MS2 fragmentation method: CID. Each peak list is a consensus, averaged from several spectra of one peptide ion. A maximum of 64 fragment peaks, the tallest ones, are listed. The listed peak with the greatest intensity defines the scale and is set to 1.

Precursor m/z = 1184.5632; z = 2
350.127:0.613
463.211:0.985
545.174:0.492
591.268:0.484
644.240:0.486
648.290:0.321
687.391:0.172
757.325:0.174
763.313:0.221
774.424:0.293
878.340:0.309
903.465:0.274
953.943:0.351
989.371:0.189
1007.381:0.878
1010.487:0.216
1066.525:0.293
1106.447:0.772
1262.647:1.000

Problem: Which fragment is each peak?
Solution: y7 = 687.391; y8 = 774.424; y9 = 903.465; y10 = 1066.525; y12 = 1262.647; b3 = 350.127; b4 = 463.211; b5 = 591.268; b6 = 648.290; b7 = 763.313; b8 = 878.340; b9 = 1007.381; b10 = 1106.447; b9-H2O = 989.371

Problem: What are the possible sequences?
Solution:
#1 [+42.0106]-GSYIQGDDEVPVYESGAEVLAK (99%)